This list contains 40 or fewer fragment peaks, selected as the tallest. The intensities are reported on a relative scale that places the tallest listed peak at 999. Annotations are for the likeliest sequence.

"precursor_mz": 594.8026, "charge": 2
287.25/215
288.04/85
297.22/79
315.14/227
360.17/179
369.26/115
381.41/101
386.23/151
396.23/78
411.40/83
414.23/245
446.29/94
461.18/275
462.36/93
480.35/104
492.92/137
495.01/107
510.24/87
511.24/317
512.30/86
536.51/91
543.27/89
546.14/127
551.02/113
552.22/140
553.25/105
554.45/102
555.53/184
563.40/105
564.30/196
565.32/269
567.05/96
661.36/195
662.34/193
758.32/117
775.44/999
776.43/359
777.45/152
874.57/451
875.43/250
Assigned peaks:
360.17: y3
461.18: y4
661.36: y6
775.44: y7
874.57: y8
315.14: b4
414.23: b5
758.32: y7-NH3
297.22: b4-H2O
396.23: b5-H2O
510.24: b6-H2O
511.24: b6-NH3
287.25: a4
386.23: a5
462.36: y4 M+1
512.30: b6-NH3 M+1
776.43: y7 M+1
875.43: y8 M+1
Interpretation: SGGLVNAETGQR
Match confidence: 0.99
Mods: none
Chemical formula: C47H81N17O19
Monoisotopic mass: 1187.5895 Da
Precursor mass error: +1.0 ppm
Intensity explained: 61%
Bonds covered: 5 of 11
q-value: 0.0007
Neutral mass: 1187.591 Da

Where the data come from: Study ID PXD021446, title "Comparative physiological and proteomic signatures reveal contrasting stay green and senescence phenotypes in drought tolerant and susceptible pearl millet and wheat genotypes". The study's record names Triticum aestivum and [Pennisetum] glaucum subsp. monodii. Sample conditions: extract: total protein, SDS-PAGE pre-fractionated, in-gel tryptic digest. Protease used: trypsin. The measurements used LTQ Orbitrap Elite as the mass spectrometer and CID for fragmentation. Fragment masses are of low resolution, good to about 0.5 m/z.